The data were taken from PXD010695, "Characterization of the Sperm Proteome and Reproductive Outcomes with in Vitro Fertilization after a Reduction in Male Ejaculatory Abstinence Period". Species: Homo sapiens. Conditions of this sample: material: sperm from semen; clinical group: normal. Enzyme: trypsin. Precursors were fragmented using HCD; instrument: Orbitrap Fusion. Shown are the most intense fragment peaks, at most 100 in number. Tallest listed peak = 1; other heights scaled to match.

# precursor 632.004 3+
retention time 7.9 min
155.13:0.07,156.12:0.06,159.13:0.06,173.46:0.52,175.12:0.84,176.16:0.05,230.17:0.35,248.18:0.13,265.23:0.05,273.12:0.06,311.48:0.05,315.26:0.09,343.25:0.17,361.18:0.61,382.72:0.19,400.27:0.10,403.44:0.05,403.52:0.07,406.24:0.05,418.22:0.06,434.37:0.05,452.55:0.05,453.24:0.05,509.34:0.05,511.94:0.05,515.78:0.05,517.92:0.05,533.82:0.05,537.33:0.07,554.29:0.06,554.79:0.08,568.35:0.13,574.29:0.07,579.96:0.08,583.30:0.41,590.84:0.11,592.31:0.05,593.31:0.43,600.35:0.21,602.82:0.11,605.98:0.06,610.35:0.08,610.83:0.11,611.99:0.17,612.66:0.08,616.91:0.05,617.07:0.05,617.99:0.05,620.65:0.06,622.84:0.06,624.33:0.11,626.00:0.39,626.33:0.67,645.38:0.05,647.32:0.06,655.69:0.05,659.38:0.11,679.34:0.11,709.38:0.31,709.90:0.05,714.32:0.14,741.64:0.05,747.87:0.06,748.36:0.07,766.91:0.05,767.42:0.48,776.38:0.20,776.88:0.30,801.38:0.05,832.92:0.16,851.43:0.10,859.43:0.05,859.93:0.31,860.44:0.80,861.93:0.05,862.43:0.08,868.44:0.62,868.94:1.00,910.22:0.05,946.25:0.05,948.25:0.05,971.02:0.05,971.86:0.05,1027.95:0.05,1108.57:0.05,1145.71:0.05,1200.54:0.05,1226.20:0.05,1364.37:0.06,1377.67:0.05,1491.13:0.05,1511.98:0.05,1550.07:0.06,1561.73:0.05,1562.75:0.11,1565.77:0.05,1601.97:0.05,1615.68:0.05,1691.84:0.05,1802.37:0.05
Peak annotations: 175.12 = y1 +R; 361.18 = y3 +AD; 714.32 = y6 +HTD; 593.31 = y8^2 +K(+229.16)N; 679.34 = y10^2 +GD; 747.87 = y11^2 +H; 776.38 = y12^2 +G; 517.92 = y12^3; 343.25 = b1 +(+229.16)-I; 400.27 = b2 +G; 537.33 = b3 +H; 709.38 = b5 +GD; 533.82 = b6^2 +K(+229.16); 590.84 = b7^2 +N; 659.38 = b8^2 +H; 709.90 = b9^2 +T; 767.42 = b10^2 +D; 860.44 = b12^2 +AD; 273.12 = y2-NH3; 851.43 = b12-H2O^2; 315.26 = a1; 509.34 = a3; 626.00 = prec-H2O^3; 626.33 = prec-NH3^3; 230.17 = whole tag; 748.36 = y11^2 M+1; 776.88 = y12^2 M+1
Proposed peptides:
1. (+229.16)-IGHGDK(+229.16)NHTDADR (almost certain, 99%)
Modified residues: a TMT 6/10/11-plex tag on the N-terminus and a TMT 6/10/11-plex tag on K6
Explained intensity: 48%
Backbone bonds with an ion: 10 of 12
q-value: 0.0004
Protein's organism: Homo sapiens
Order not shown by the fragments: G4-D5, A11-D12